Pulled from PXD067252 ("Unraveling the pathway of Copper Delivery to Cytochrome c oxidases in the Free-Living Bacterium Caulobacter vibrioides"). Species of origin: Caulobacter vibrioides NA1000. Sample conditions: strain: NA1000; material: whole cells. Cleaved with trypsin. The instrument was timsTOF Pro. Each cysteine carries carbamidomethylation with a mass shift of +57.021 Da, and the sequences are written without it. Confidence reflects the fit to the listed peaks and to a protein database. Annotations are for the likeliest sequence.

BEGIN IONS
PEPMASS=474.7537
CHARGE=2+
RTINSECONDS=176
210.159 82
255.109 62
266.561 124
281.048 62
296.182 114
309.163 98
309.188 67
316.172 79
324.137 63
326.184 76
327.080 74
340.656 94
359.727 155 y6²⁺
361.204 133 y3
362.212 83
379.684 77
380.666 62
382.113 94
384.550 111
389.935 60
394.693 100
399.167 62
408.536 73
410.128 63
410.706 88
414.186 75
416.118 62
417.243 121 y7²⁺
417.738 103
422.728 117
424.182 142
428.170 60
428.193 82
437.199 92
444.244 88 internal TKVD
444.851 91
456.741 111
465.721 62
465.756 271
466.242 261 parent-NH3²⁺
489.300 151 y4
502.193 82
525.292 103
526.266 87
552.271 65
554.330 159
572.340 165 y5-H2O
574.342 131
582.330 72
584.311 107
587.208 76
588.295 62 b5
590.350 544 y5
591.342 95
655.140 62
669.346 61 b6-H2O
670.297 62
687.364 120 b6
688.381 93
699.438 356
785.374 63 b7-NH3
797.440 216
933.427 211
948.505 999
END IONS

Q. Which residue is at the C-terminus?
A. Lysine (K)

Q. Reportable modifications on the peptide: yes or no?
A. No modification to report.

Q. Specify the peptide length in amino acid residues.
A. Peptide length = 8 residues.

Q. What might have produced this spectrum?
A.
1. DDKTKVDK, 99%

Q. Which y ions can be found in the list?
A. y3, y4, y5, y6 and y7.

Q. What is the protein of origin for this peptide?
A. Lipoprotein (CCNA_03313, A0A0H3CC11), residues 129 to 136.

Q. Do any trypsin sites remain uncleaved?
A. 2 left uncut: after K3 and K5.